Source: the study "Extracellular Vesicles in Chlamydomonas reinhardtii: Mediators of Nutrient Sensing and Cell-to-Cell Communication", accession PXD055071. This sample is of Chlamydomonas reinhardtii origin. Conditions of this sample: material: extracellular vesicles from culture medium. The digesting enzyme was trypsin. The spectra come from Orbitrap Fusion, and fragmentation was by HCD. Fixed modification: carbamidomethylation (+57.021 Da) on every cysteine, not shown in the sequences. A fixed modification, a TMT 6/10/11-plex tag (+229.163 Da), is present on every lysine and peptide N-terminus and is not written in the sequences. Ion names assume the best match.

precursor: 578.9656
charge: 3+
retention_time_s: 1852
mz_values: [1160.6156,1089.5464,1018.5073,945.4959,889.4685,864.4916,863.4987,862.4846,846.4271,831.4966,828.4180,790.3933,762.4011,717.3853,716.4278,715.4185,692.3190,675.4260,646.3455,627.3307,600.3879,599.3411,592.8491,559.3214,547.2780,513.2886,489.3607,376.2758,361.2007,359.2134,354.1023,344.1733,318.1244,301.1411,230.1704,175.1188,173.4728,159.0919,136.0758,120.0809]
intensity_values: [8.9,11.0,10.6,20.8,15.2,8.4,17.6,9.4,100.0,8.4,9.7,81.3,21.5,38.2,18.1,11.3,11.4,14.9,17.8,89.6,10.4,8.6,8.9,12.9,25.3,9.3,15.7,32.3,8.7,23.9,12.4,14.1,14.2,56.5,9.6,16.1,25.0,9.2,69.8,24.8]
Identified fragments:
175.1188 y1
361.2007 y2
547.2780 y3
646.3455 y4
717.3853 y5
846.4271 y6
945.4959 y7
359.2134 b1
513.2886 b3
627.3307 b4
790.3933 b5
889.4685 b6
1018.5073 b7
1089.5464 b8
344.1733 y2-17
828.4180 y6-18
762.4011 a5
136.0758 imm(Y)
159.0919 imm(W)
230.1704 cleaved tag
Top candidate: EPGNYVEAVWWR (confidence 99%)
Elemental formula: C79[13C]4H116N19[15N]O21; Theoretical neutral mass: 1733.8728 Da; Share of listed intensity explained: 65%; Backbone bonds with an ion: 10 of 11; From protein: Macrocin O-methyltransferase (CHLRE_09g417350v5, A0A2K3DG47); Protein positions: 262-273; Neutral mass: 1733.875 Da